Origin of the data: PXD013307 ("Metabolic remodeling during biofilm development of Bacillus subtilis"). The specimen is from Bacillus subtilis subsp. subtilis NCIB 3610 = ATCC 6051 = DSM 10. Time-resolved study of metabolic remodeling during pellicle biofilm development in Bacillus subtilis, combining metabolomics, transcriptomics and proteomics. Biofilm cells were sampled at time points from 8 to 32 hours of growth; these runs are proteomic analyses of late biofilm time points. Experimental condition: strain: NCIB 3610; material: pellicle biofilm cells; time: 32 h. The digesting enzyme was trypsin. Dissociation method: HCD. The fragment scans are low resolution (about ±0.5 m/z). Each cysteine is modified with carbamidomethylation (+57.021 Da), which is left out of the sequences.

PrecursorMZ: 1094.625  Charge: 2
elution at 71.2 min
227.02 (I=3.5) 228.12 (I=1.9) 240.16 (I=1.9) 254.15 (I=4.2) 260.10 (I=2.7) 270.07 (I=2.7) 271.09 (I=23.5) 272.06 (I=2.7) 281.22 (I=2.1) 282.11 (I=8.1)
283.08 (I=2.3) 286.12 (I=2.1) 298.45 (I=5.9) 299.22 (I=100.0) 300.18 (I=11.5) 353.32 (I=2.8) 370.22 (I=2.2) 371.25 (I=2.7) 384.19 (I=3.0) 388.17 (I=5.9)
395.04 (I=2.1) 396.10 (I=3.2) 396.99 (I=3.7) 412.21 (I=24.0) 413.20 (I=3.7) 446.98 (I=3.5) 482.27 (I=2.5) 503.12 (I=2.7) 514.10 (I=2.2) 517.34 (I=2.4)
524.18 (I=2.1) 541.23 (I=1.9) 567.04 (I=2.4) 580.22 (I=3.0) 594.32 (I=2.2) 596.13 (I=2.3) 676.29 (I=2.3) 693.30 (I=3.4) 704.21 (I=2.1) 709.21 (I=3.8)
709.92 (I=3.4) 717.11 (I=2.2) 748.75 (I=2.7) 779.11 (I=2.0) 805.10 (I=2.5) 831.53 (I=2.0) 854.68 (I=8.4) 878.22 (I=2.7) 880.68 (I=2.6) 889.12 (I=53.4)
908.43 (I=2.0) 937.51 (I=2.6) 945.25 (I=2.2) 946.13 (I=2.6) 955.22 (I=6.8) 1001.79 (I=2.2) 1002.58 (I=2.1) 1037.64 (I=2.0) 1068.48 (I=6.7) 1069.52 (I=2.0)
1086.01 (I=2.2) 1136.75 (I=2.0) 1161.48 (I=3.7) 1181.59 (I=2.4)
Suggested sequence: NALIPAIAENLLTHTLDQIK
Posterior probability: 99%
Chemical formula: C98H166N26O30
Theoretical neutral mass: 2187.2263 Da
Bond coverage: 9 of 19
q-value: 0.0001
Organism: Bacillus subtilis
Interpreted peaks: y2 at 260.10; a3 at 271.09; b3-NH3 at 282.11; b3 at 299.22; y3-H2O at 370.22; a4 at 384.19; y3 at 388.17; b4-NH3 at 395.04; b4 at 412.21; b4 isotope at 413.20; y4 at 503.12; b6 at 580.22; b7-NH3 at 676.29; b7 at 693.30; y16^2 at 889.12; y8-H2O at 937.51; y9 at 1068.48; y9 isotope at 1069.52; y10 at 1181.59